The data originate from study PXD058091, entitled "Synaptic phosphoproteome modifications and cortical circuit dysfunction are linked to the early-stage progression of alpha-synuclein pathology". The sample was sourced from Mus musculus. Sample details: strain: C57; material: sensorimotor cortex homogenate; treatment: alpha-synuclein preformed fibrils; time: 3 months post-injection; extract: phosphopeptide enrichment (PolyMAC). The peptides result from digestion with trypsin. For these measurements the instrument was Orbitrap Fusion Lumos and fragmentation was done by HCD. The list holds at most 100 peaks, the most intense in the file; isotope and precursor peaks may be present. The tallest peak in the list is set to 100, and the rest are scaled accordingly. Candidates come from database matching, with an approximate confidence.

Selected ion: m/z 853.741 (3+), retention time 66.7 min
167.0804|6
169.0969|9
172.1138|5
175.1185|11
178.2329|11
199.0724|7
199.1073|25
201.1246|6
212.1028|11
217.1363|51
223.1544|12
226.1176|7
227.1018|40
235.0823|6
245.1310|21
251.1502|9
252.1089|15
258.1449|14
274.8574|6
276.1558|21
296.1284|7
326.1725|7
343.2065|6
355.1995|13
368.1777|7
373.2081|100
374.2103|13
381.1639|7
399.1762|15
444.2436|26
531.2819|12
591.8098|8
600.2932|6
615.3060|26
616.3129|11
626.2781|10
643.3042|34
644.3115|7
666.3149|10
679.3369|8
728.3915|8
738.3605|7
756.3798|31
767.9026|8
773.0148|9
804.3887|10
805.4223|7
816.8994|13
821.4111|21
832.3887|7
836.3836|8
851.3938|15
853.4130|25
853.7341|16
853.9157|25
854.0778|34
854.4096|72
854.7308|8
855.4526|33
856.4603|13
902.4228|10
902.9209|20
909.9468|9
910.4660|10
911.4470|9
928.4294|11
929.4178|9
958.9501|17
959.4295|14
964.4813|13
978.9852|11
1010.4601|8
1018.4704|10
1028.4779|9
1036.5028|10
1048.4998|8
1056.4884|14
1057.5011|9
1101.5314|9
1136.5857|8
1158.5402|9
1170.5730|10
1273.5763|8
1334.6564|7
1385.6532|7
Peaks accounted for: 169.0969 internal AP, 199.1073 internal PE-28, 201.1246 internal LS, 212.1028 internal PN, 217.1363 a(2), 223.1544 internal HI-28, 227.1018 internal PE, 245.1310 b(2), 251.1502 internal HI, 252.1089 internal NH, 258.1449 y(2)-18, 276.1558 y(2), 355.1995 y(3)-18, 373.2081 y(3), 374.2103 y(3) isotope, 399.1762 internal FNH, 444.2436 y(4), 531.2819 y(5), 615.3060 a(5), 616.3129 a(5) isotope, 626.2781 b(5)-17, 643.3042 b(5), 644.3115 b(5) isotope, 728.3915 a(6), 738.3605 b(6)-18, 756.3798 b(6), 853.7341 precursor^3+, 855.4526 y(8), 856.4603 y(8) isotope, 902.4228 y(17)^2+, 902.9209 y(17)^2+ isotope, 928.4294 b(8), 958.9501 y(18)^2+, 1018.4704 y(19)-18^2+, 1056.4884 b(10), 1057.5011 b(10) isotope
Leading candidate: MLFNHIGDGALPRS[Phospho]DPNLSAPEK
Estimated confidence: high, 90%
Modifications: phosphorylation on S14
Backbone bonds with an ion: 10 of 22
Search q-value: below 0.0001
Organism: Mus musculus